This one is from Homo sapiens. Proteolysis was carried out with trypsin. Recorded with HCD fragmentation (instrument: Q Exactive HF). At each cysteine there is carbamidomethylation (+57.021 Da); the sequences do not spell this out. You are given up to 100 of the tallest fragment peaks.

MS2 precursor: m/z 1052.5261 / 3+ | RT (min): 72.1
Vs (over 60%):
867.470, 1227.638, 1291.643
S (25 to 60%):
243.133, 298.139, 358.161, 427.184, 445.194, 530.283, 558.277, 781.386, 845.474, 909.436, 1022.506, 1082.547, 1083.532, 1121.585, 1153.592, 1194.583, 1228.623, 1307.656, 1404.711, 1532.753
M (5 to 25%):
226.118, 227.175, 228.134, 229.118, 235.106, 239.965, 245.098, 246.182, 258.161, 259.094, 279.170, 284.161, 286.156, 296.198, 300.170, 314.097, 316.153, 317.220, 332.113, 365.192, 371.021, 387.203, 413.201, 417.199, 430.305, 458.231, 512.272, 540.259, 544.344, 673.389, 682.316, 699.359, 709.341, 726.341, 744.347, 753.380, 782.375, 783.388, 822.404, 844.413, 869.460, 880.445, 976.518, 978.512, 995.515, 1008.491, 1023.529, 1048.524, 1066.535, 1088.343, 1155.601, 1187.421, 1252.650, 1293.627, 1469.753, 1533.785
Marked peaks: [(243.133, "b2"), (246.182, "y2"), (298.139, "internal DSL-H2O"), (316.153, "internal DSL"), (317.220, "y3"), (358.161, "b3"), (365.192, "internal QHV"), (387.203, "internal SLW"), (417.199, "a4"), (427.184, "b4-H2O"), (430.305, "y4"), (445.194, "b4"), (530.283, "a5"), (540.259, "b5-H2O"), (544.344, "y5"), (558.277, "b5"), (673.389, "y6"), (726.341, "b6-H2O"), (744.347, "b6"), (845.474, "y8"), (1048.524, "y19-NH3 2+"), (1082.547, "b19 2+"), (1194.583, "y11"), (1227.638, "y12-CH4SO"), (1291.643, "y12"), (1404.711, "y13"), (1532.753, "y14")]
Peptide call: LEDSLWVSLTDQHVQLPMAM[Oxidation]TAENLAVK [70%] / LEDSLWVSLTDQHVQLPM[Oxidation]AMTAENLAVK [30%]
The fragments leave the site open.
Protein match: 3-ketoacyl-CoA thiolase, mitochondrial (ACAA2, P42765)
Protein positions: 144-171
Observed mass: 3154.556 Da